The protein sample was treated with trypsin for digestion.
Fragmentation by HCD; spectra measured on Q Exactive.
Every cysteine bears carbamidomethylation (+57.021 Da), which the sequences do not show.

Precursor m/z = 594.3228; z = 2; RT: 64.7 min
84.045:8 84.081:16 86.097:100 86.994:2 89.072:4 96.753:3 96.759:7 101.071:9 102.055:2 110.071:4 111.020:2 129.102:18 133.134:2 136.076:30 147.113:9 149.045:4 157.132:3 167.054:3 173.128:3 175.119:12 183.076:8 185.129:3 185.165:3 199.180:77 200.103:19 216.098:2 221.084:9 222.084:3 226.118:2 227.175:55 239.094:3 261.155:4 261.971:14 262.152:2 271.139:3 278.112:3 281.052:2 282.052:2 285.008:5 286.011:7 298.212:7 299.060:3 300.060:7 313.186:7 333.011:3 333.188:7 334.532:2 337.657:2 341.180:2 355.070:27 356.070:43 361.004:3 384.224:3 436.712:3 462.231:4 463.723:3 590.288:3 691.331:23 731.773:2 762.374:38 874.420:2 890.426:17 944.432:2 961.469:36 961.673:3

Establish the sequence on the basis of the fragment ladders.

From precursor m/z 594.3228 and charge 2+, the neutral mass comes to 1186.631 Da.

y series read C-terminus first; origin at water plus a proton (19.018):
y1 175.119: +156.101 = R
y2 262.152: +87.033 = S
y3 333.188: +71.036 = A
y4 462.231: +129.043 = E
y5 590.288: +128.057 = Q
y6 691.331: +101.043 = T
y7 762.374: +71.043 = A
y8 890.426: +128.052 = Q
y9 961.469: +71.043 = A
Step from the last y ion to MH+: 226.17 = perhaps L/I + L/I

b ions read from the N-terminal end; the starting point is a proton (1.007):
b2 227.175: +226.168 = perhaps L/I + L/I
b3 298.212: +71.037 = A

Sequence with mass gaps: [226.168]AQATQEASR.

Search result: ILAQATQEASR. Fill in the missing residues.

The gap of 226.168 is IL, calculated 226.168.
Peptide mass: 1186.631 Da (calculated).

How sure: 0.99
Fragment annotation: imm L/I = 86.097, a2 = 199.180, b2 = 227.175, y7 = 762.374, y9 = 961.469, y6 = 691.331, int. AQ = 200.103, y8 = 890.426, y1 = 175.119, imm Q = 101.071, imm E-H2O = 84.045, b3 = 298.212, int. LAQ = 313.186, y3 = 333.188, y4 = 462.231, int. LA = 185.129, int. LAQA = 384.224, int. LA-CO = 157.132, int. AQA = 271.139, y5 = 590.288, y8-H2O^2 = 436.712, y2 = 262.152, imm E = 102.055, y6-NH3^2 = 337.657